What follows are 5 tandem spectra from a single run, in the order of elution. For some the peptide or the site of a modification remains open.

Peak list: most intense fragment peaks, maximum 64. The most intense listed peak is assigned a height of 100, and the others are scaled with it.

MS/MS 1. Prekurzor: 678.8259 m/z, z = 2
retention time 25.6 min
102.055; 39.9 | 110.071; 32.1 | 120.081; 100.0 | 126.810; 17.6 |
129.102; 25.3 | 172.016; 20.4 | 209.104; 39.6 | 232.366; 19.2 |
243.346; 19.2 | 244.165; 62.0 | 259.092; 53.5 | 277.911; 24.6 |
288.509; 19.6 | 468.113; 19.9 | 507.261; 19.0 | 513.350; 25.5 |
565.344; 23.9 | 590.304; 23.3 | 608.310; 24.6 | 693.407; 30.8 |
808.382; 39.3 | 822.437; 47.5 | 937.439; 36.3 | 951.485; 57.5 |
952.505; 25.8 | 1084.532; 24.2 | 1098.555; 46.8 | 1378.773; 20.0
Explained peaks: 120.081: imm F, 244.165: y2, 951.485: y8, 259.092: b2, 822.437: y7, 1098.555: y9, 102.055: a1, 209.104: internal AH, 110.071: imm H, 693.407: y6, 129.102: y1-H2O, 565.344: y5
Matches:
1. EEFEEQIAHPK (confidence 99%)
Order taken from the database: I7-H9, P10-K11

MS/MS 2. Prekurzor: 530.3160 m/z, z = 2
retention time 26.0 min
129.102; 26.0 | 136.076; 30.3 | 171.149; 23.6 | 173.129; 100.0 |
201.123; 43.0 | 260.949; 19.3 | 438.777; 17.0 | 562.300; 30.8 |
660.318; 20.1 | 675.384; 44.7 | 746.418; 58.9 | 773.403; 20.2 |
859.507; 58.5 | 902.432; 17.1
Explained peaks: 173.129: a2, 746.418: y6, 859.507: y7, 675.384: y5, 201.123: b2, 562.300: y4, 129.102: y1-H2O
Matches:
1. SIIALC(+71.04)QLK (confidence 70%)

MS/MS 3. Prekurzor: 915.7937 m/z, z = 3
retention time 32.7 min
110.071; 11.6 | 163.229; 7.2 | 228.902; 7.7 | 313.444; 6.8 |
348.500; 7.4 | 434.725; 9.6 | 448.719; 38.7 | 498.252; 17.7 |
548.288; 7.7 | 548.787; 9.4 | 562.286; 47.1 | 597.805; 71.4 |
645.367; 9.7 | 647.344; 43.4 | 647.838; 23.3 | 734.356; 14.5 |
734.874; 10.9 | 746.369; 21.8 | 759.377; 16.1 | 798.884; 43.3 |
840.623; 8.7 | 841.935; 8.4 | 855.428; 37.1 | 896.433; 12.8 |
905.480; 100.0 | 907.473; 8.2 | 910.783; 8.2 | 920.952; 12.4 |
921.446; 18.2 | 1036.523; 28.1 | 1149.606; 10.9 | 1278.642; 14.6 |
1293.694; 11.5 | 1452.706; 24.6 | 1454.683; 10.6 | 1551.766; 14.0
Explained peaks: 905.480: y8, 597.805: b11 2+, 562.286: b10 2+, 647.344: b12 2+, 798.884: b14 2+, 448.719: b8 2+, 855.428: b15 2+, 1036.523: y9, 1452.706: y12, 921.446: b16 2+ M+1, 498.252: b9 2+, 759.377: b7, 1278.642: y11, 734.356: b13 2+, 1551.766: y13, 896.433: b8, 920.952: b16 2+, 110.071: imm H, 1293.694: b12, 1149.606: y10, 645.367: y6
Matches:
1. RMTLEGAHVQAVC(+71.04)ELMPYSNGLVR (confidence 40%)

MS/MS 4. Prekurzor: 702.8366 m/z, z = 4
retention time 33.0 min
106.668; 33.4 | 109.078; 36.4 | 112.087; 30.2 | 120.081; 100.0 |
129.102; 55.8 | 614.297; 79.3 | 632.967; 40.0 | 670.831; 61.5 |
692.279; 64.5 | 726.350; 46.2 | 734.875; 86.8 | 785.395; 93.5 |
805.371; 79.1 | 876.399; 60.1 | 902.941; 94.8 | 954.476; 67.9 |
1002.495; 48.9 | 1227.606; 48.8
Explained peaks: 120.081: imm F, 785.395: y13 2+, 734.875: y12 2+, 614.297: y10 2+, 805.371: b7, 954.476: y8, 692.279: b6, 670.831: y11 2+, 876.399: b8, 1002.495: y17 2+, 1227.606: y10, 726.350: y12-NH3 2+, 112.087: imm R-NH3
Matches:
1. KEGFDDIAESFTQIC(+71.04)VAEKAHENR (confidence 35%)

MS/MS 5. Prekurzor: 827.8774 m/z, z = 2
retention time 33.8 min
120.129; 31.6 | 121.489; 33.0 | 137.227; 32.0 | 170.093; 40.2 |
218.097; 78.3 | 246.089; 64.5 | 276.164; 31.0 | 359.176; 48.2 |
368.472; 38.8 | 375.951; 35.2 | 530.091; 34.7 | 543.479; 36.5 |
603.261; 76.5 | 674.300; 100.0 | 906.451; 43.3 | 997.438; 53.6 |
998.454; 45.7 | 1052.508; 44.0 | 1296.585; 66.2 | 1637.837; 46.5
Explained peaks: 674.300: y6, 218.097: a2, 603.261: y5, 1296.585: y11, 246.089: b2, 997.438: y8, 359.176: b3, 1052.508: b9
Matches:
1. NMIADLWHAPDDEK (confidence 85%)
Order taken from the database: N1-M2, A4-L6, W7-H8, P10-K14

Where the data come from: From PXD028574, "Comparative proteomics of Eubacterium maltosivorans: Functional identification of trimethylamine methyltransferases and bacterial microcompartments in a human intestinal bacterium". Sampled organism(s): Eubacterium maltosivorans. Cell pellets were sonicated, reduced (DTT), denatured (urea), alkylated (acrylamide), cleaned up by PAC on speedbeads, trypsin-digested overnight; peptides analysed by nanoLC-MS/MS on an Orbitrap Exploris 480. The sample: material: cells; medium: basal medium with 2.5 g/L peptone and 2.5 g/L yeast extract; time: late exponential phase. Digestion was done with trypsin. Spectra from Orbitrap Exploris 480, fragmentation method HCD.